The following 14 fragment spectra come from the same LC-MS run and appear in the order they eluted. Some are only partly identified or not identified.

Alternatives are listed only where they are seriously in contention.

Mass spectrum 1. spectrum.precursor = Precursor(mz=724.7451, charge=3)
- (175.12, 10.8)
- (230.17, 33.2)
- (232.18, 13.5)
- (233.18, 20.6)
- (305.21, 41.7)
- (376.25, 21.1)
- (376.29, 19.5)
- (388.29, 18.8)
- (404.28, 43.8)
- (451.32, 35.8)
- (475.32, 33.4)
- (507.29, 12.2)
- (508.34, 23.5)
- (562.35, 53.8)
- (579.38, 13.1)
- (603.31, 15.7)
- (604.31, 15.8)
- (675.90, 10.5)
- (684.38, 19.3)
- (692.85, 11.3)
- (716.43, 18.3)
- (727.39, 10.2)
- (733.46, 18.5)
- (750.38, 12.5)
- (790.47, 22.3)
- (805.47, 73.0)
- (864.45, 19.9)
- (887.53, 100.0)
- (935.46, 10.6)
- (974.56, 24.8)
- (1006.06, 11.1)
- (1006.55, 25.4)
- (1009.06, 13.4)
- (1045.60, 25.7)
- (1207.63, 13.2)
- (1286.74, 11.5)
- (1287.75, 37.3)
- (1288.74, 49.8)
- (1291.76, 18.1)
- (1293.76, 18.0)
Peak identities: 305.21 (whole tag) | 376.25 (b1) | 451.32 (y1) | 507.29 (b2) | 562.35 (y2-NH3) | 579.38 (y2) | 684.38 (b7 2+) | 750.38 (b4) | 805.47 (y4) | 935.46 (b6)
Peptide: [+304.2071]-AMQN[+0.9840]NAK[+304.2071]PEQK[+304.2071]
Confidence in the match: 85%
Close rivals: [+304.2071]-AMQ[+0.9840]NNAK[+304.2071]PEQK[+304.2071] - 10%
Localization is not certain.

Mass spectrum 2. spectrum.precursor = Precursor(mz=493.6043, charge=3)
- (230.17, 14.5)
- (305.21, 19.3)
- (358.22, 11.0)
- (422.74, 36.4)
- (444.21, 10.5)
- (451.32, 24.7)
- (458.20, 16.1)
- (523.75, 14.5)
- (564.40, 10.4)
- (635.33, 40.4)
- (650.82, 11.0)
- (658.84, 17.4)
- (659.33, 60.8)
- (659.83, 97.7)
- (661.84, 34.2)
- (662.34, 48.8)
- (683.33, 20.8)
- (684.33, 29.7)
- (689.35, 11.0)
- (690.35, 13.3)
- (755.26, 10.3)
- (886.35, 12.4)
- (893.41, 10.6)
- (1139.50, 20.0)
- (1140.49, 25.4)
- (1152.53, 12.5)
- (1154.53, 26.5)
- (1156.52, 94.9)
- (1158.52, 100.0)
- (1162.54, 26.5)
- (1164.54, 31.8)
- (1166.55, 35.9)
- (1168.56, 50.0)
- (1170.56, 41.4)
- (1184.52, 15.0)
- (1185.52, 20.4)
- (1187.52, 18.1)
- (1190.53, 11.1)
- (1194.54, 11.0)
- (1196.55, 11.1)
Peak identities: 305.21 (whole tag) | 358.22 (y3 2+) | 422.74 (y4 2+) | 451.32 (y1) | 564.40 (y2) | 635.33 (b4)
Peptide: [+304.2071]-GASDEEIK[+304.2071] with a sodium ion in place of a proton (+21.982 Da) (unlocalised)
Confidence in the match: 40%

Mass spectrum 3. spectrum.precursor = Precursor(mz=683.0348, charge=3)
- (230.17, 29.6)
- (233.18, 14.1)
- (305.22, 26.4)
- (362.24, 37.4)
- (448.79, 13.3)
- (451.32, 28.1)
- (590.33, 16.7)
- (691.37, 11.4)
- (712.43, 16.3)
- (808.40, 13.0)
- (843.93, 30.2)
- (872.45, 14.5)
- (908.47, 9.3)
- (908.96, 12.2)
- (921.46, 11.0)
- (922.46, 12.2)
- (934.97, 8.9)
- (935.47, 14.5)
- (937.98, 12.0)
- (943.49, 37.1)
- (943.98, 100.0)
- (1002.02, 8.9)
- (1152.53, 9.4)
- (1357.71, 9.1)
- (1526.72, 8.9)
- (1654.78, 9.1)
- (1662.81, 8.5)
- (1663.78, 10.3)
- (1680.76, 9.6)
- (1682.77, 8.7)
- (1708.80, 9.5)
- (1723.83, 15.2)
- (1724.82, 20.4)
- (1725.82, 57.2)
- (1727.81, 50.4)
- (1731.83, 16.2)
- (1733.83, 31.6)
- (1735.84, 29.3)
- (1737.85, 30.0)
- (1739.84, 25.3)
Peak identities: 305.22 (whole tag) | 362.24 (b1) | 448.79 (y5 2+) | 451.32 (y1) | 590.33 (b3) | 691.37 (b4) | 712.43 (y4) | 922.46 (b7)
Peptide: [+304.2071]-GPMTGSSGGDR[+28.0313]GGFK[+304.2071]
Confidence in the match: 90%

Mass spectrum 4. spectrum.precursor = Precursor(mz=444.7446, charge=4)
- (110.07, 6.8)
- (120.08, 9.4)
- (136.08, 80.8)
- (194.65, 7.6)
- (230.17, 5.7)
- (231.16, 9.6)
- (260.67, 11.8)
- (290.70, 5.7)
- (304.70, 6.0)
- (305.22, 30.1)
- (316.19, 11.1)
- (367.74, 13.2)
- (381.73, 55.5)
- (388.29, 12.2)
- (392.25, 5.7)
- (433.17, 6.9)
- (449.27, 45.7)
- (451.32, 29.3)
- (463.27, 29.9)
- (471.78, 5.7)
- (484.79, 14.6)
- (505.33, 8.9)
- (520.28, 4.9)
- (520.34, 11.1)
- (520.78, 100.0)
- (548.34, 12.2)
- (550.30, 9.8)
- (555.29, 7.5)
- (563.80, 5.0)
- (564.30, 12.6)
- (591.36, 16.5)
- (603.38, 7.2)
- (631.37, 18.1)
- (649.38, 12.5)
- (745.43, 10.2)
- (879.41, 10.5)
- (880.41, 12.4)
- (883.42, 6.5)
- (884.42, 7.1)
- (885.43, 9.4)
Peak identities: 120.08 (Imm-F) | 136.08 (Imm-Y) | 231.16 (b1 2+) | 260.67 (y2 2+) | 304.70 (b2 2+) | 305.22 (whole tag) | 316.19 (y3-H2O 2+) | 381.73 (b4 2+) | 433.17 (internal PGYD) | 451.32 (y1) | 463.27 (b5 2+) | 520.34 (y2) | 520.78 (b6 2+) | 555.29 (b7-H2O 2+) | 564.30 (b7 2+) | 591.36 (b2-NH3) | 631.37 (y3-H2O) | 649.38 (y3) | 745.43 (b4-NH3)
Peptide: [+304.2071]-RFPGYDSES[-18.0106]K[+304.2071]
Confidence in the match: 85%

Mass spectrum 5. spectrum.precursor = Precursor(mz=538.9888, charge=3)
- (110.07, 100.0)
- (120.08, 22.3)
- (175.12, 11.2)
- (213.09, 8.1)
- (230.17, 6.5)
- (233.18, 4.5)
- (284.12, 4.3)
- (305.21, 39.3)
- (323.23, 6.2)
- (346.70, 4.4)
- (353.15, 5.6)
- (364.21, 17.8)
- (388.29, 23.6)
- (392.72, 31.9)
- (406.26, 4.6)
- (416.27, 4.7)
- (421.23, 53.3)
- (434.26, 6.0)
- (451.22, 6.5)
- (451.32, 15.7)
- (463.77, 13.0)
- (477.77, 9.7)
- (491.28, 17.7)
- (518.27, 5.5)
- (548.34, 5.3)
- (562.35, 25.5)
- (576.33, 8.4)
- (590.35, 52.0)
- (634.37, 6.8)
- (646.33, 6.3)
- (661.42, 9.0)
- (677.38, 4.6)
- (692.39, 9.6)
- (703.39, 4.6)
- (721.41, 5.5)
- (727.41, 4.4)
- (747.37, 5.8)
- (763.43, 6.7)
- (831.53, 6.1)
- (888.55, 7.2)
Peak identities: 110.07 (Imm-H) | 305.21 (whole tag) | 364.21 (b4 2+) | 392.72 (b5 2+) | 406.26 (a1) | 416.27 (y5 2+) | 421.23 (b6 2+) | 434.26 (b1) | 451.32 (y1) | 477.77 (b7 2+) | 491.28 (b2) | 548.34 (y2) | 562.35 (a3) | 590.35 (b3) | 661.42 (y3) | 727.41 (b4) | 831.53 (y5) | 888.55 (y6)
Peptide: [+304.2071]-EGVHGGLIN[-17.0265]K[+304.2071]
Confidence in the match: 75%

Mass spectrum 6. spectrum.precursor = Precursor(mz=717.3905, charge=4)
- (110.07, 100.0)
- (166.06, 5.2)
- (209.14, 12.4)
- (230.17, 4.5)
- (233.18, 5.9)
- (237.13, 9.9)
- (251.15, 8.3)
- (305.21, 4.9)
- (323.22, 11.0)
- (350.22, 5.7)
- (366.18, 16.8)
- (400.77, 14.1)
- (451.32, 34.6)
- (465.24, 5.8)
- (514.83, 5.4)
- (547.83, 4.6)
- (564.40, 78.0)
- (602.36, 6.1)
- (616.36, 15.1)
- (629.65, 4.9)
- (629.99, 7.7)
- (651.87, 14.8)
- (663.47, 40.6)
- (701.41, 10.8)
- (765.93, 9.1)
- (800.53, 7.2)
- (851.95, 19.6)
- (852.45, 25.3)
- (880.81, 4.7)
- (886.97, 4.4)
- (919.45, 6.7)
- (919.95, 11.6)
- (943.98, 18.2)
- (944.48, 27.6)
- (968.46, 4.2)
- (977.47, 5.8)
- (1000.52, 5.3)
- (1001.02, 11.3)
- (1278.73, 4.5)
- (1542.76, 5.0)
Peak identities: 110.07 (Imm-H) | 251.15 (internal HL) | 305.21 (y5 3+) | 350.22 (internal HLV) | 451.32 (y1) | 564.40 (y2) | 616.36 (y8 2+) | 651.87 (y9 2+) | 663.47 (y3)
Peptide: [+304.2071]-QPQYEANVSELATC[+57.0215]GHLVLK[+304.2071] isolated at M+1
Confidence in the match: 60%
Close rivals: [+304.2071]-QPQYEAN[+0.9840]VSELATC[+57.0215]GHLVLK[+304.2071] - 15%
Deamidation and a 13C precursor both add about 1 Da.

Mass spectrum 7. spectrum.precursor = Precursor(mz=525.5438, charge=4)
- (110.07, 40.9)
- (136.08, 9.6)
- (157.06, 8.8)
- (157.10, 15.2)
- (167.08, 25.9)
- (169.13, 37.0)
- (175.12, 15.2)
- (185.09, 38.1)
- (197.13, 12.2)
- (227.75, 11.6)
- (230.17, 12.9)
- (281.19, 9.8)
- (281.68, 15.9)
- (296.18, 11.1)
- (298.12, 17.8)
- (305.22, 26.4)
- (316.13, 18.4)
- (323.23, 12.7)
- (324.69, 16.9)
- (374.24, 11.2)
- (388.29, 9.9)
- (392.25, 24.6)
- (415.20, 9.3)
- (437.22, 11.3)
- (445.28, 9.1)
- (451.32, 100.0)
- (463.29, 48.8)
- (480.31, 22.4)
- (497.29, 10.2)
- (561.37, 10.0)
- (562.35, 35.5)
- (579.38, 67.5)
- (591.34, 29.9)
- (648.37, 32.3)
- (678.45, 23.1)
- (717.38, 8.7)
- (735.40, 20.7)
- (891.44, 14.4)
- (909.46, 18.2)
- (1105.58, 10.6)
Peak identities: 157.10 (internal SP-CO) | 167.08 (internal SP-H2O) | 169.13 (internal PV-CO) | 185.09 (internal SP) | 197.13 (internal PV) | 281.68 (y2-NH3 2+) | 298.12 (internal PSM-H2O) | 305.22 (whole tag) | 316.13 (internal PSM) | 392.25 (b1) | 415.20 (internal VPSM) | 445.28 (b2-H2O) | 451.32 (y1) | 463.29 (b2) | 497.29 (y6 2+) | 561.37 (y2-H2O) | 562.35 (y2-NH3) | 579.38 (y2) | 591.34 (b3) | 648.37 (b4) | 678.45 (y3) | 717.38 (b5-H2O) | 735.40 (b5) | 909.46 (b7) | 1105.58 (b9)
Peptide: [+304.2071]-SAQGSSSPVPSMVQK[+304.2071] isolated at M+1
Confidence in the match: 99%

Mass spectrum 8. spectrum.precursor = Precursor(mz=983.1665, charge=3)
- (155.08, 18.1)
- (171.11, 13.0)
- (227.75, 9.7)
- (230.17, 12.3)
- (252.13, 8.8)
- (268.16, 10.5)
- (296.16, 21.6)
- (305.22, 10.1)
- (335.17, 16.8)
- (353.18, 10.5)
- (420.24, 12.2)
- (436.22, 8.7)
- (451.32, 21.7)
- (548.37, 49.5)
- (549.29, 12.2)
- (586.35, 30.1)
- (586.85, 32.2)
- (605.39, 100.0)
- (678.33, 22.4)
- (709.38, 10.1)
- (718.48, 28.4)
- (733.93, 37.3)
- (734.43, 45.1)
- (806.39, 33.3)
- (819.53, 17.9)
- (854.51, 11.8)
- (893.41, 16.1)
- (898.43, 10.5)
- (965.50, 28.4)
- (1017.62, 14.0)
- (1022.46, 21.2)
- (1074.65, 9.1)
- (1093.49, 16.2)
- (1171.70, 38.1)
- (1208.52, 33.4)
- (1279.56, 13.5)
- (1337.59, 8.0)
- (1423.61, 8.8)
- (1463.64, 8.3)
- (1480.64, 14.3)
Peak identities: 155.08 (internal GP) | 171.11 (internal LG) | 252.13 (internal GPP) | 268.16 (internal LGP) | 296.16 (internal PPT) | 305.22 (whole tag) | 353.18 (internal GPPT) | 420.24 (b1) | 451.32 (y1) | 548.37 (y2) | 549.29 (b2) | 586.35 (y9 2+) | 586.85 (y9 2+ 13C) | 605.39 (y3) | 678.33 (b3) | 718.48 (y4) | 733.93 (y12 2+) | 734.43 (y12 2+ 13C) | 806.39 (b4) | 819.53 (y5) | 893.41 (b5) | 1017.62 (y7) | 1022.46 (b6) | 1074.65 (y8) | 1093.49 (b7) | 1171.70 (y9) | 1208.52 (b8) | 1279.56 (b9) | 1423.61 (b11) | 1480.64 (b12)
Peptide: [+304.2071]-DEEQSEADAGSGPPTPGPTTLGPK[+304.2071] isolated at M+1
Confidence in the match: 99%

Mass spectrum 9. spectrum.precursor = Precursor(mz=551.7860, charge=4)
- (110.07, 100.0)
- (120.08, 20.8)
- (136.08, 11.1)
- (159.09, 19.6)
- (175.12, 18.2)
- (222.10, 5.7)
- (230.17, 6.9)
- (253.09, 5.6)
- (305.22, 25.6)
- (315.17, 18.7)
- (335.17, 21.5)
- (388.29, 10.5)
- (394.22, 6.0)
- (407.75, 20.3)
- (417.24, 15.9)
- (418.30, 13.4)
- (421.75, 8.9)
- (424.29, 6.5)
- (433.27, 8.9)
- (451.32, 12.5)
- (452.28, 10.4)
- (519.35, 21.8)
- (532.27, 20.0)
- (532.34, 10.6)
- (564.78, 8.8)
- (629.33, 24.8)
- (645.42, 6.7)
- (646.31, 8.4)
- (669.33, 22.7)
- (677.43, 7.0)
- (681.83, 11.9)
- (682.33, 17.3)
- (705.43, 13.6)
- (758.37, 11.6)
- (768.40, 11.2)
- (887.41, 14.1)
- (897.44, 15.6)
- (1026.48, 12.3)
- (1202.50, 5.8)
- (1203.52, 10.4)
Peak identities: 110.07 (Imm-H) | 136.08 (Imm-Y) | 159.09 (Imm-W) | 305.22 (whole tag) | 418.30 (b1) | 421.75 (b4 2+) | 451.32 (y1) | 519.35 (b2) | 564.78 (y7 2+) | 646.31 (y8 2+) | 677.43 (a3) | 681.83 (y9 2+) | 682.33 (y9 2+ 13C) | 705.43 (b3)
Peptide: [+304.2071]-LTWHAYPEDAENK[+304.2071] plus a sodium ion in place of a proton (+21.982 Da), site not determined
Confidence in the match: 90%

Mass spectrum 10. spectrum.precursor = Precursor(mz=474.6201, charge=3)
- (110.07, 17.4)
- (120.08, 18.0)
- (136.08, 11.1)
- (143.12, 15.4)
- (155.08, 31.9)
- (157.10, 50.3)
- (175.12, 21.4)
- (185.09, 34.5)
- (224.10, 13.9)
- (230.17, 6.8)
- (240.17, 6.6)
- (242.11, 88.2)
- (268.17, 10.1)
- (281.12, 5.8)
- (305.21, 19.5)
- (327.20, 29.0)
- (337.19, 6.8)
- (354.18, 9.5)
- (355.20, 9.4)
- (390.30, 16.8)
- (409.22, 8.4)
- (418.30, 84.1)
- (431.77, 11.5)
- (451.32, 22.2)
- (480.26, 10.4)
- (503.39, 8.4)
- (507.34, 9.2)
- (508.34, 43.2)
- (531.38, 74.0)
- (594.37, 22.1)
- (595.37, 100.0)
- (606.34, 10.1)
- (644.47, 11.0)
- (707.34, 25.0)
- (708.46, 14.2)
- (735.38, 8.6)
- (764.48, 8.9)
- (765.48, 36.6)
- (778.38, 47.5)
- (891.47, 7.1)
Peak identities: 136.08 (Imm-Y) | 175.12 (y1) | 224.10 (internal T[-18.0106]SA-H2O) | 242.11 (internal T[-18.0106]SA) | 305.21 (whole tag) | 354.18 (y7 2+) | 390.30 (a1) | 409.22 (y3) | 418.30 (b1) | 480.26 (y4) | 503.39 (a2) | 531.38 (b2) | 644.47 (b3) | 707.34 (y7) | 778.38 (y8) | 891.47 (y9)
Peptide: [+304.2071]-LIIAGT[-18.0106]SAYAR
Confidence in the match: 55%
Close rivals: [+304.2071]-LIIAGTS[-18.0106]AYAR - 35%
Localization is not certain.

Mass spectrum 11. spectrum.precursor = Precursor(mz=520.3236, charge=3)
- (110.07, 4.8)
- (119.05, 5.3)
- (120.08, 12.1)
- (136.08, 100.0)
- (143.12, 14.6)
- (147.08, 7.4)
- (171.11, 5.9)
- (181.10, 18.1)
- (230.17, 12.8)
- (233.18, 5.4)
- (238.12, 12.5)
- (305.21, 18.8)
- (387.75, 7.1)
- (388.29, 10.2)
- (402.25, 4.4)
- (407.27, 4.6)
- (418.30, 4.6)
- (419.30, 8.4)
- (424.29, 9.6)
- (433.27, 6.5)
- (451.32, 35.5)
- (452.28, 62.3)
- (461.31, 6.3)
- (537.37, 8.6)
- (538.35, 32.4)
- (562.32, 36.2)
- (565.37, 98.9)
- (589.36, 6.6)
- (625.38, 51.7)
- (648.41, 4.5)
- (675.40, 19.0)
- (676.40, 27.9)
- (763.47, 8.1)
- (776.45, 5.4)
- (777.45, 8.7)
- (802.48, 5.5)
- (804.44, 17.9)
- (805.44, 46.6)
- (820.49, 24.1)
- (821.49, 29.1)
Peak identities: 120.08 (Imm-F) | 143.12 (internal GI-CO) | 171.11 (internal GI) | 305.21 (whole tag) | 424.29 (a1) | 451.32 (y1) | 452.28 (b1) | 537.37 (a2) | 538.35 (y2) | 565.37 (b2) | 625.38 (y3) | 763.47 (b4) | 802.48 (b5-H2O) | 820.49 (b5) | 821.49 (b5 13C)
Peptide: [+304.2071]-FLPTGISSK[+304.2071] isolated at M+1
Confidence in the match: 99%

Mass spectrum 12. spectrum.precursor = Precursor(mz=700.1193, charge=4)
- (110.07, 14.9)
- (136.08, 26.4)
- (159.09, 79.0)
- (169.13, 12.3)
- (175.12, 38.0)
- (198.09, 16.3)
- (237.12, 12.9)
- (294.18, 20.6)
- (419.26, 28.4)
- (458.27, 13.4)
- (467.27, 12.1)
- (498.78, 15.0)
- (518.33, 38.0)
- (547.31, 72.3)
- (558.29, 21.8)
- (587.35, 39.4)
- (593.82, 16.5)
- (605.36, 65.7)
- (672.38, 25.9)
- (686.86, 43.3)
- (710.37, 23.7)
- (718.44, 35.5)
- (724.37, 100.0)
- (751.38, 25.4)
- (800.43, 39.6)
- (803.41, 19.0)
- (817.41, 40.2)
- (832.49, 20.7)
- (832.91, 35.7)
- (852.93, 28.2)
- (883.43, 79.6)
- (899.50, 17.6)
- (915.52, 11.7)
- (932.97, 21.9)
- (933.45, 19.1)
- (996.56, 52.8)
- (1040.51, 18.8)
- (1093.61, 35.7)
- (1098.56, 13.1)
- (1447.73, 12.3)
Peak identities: 136.08 (Imm-Y) | 159.09 (Imm-W) | 175.12 (y1) | 294.18 (internal PPV) | 419.26 (b1) | 498.78 (y9 2+) | 518.33 (b2) | 547.31 (y10 2+) | 587.35 (b3-H2O) | 605.36 (b3) | 672.38 (y6) | 718.44 (b4) | 751.38 (y13 2+) | 800.43 (y7) | 832.49 (b5) | 832.91 (y14 2+) | 883.43 (y15 2+) | 899.50 (y8) | 915.52 (b6-H2O) | 932.97 (y16 2+) | 996.56 (y9) | 1040.51 (y18 2+) | 1093.61 (y10) | 1447.73 (b10)
Peptide: [+304.2071]-NVSINTVTYEWAPPVQNQALAR plus a sodium ion in place of a proton (+21.982 Da), site not determined
Confidence in the match: 90%

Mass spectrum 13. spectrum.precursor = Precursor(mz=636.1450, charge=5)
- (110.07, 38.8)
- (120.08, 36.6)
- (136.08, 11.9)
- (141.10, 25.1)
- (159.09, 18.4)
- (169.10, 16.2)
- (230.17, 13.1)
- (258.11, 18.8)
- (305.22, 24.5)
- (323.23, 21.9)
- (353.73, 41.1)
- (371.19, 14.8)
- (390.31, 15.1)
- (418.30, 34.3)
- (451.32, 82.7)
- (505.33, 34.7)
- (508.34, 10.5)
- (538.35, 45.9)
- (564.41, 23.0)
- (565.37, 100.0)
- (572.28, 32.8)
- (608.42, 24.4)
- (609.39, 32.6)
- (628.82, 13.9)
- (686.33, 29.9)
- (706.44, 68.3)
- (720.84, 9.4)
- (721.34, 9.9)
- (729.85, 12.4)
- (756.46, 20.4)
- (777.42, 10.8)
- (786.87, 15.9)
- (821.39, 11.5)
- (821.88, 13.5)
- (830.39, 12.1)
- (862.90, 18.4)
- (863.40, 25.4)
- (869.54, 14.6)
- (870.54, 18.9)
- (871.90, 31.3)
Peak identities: 110.07 (Imm-H) | 120.08 (Imm-F) | 141.10 (internal PA-CO) | 169.10 (internal PA) | 258.11 (internal QE) | 305.22 (whole tag) | 353.73 (y4 2+) | 371.19 (internal IQE) | 451.32 (y1) | 538.35 (y2) | 572.28 (b8 2+) | 609.39 (y3) | 628.82 (b9 2+) | 686.33 (b10 2+) | 706.44 (y4) | 720.84 (b11-H2O 2+) | 721.34 (b11-NH3 2+) | 729.85 (b11 2+) | 777.42 (b5) | 786.87 (b12 2+) | 821.39 (b13-H2O 2+) | 821.88 (b13-NH3 2+) | 830.39 (b13 2+) | 871.90 (b14-H2O 2+)
Peptide: [+304.2071]-NGPGFHNDIDSNSTIQEILIPASK[+304.2071] isolated at M+1
Confidence in the match: 90%

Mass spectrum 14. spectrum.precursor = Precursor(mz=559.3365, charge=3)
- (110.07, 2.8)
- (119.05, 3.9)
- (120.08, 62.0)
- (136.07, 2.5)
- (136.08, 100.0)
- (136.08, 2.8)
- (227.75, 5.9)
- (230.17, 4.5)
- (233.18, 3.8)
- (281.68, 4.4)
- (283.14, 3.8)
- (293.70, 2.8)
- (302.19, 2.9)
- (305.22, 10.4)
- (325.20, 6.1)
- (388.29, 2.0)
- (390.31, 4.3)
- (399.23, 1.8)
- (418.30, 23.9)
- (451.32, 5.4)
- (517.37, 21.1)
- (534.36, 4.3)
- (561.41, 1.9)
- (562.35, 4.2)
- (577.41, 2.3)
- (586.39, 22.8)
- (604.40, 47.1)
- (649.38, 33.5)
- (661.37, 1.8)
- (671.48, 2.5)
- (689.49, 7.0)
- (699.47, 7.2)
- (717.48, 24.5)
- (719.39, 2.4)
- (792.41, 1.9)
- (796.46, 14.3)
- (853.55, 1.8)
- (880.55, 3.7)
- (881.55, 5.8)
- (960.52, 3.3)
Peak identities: 120.08 (Imm-F) | 136.08 (Imm-Y) | 305.22 (whole tag) | 325.20 (y3 2+) | 390.31 (a1) | 418.30 (b1) | 451.32 (y1) | 517.37 (b2) | 534.36 (y2) | 586.39 (b3-H2O) | 604.40 (b3) | 649.38 (y3) | 689.49 (a4) | 699.47 (b4-H2O) | 717.48 (b4) | 796.46 (y4) | 880.55 (b5)
Peptide: [+304.2071]-LVSLYFDT[-18.0106]K[+304.2071]
Confidence in the match: 85%
Close rivals: [+304.2071]-LVSLYFD[-18.0106]TK[+304.2071] - 5%
Localization is not certain.

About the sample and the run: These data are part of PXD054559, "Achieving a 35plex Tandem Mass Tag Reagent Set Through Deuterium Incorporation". The sample derives from Homo sapiens. Conditions of this sample: material: cells. Digestion protease: trypsin. The data were collected using HCD fragmentation.